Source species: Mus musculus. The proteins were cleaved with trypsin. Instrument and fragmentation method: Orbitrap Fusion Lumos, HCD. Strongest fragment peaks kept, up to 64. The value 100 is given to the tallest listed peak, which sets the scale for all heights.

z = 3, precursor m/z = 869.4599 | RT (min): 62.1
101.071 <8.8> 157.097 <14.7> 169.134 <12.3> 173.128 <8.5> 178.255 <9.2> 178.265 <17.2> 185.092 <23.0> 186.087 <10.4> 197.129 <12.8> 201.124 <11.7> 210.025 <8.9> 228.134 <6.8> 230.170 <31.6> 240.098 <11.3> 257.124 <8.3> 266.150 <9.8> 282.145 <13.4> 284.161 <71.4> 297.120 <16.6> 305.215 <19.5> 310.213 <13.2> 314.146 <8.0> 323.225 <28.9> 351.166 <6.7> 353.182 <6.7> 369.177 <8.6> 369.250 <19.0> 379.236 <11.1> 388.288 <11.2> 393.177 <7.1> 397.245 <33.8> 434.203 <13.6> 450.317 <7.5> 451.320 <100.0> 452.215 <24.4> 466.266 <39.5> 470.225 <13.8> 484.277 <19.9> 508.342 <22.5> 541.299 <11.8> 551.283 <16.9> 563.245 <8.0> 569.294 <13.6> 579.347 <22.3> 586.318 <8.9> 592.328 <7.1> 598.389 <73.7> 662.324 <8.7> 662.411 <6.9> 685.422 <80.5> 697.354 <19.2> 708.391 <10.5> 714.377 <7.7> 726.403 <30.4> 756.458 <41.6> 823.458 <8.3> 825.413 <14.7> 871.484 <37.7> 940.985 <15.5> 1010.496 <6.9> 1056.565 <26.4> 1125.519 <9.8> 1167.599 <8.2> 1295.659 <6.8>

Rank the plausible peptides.
SPVISIEPPSSTVQQGQDASFK(+304.21)
Certainty: 99%
Other possibilities: none

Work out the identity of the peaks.
ion	m/z
y1	451.320
y3	685.422
y2	598.389
b3	284.161
y4	756.458
b5-H2O	466.266
y5	871.484
b4	397.245
b7	726.403
y7	1056.565
b2	185.092
b6-H2O	579.347
b5	484.277
whole tag	305.215
a4	369.250
y15^2+	940.985
a2	157.097
int PPSST	470.225
int PPSSTV	569.294
int PPS	282.145
int PVI	310.213
int PV	197.129
int PV-CO	169.134
int IS	201.124
b4-H2O	379.236
b7-H2O	708.391
int QG	186.087
b3-H2O	266.150
Q immonium	101.071
int PPSS	369.177
int IS-CO	173.128
b8	823.458
int QQ	257.124
y8-NH3	1167.599
int QQG	314.146
int VQ	228.134
y9-NH3	1295.659

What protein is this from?
Basement membrane-specific heparan sulfate proteoglycan core protein (Hspg2, Q05793), residues 2343 to 2364.

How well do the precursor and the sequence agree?
Referenced to the computed m/z of 869.4593, the error is +0.7 ppm.

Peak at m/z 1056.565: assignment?
At m/z 1056.565 the ion is y7, which denotes the last 7 residues (GQDASFK), charge 1+.

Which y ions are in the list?
y1, y2, y3, y4, y5, y7 and y15.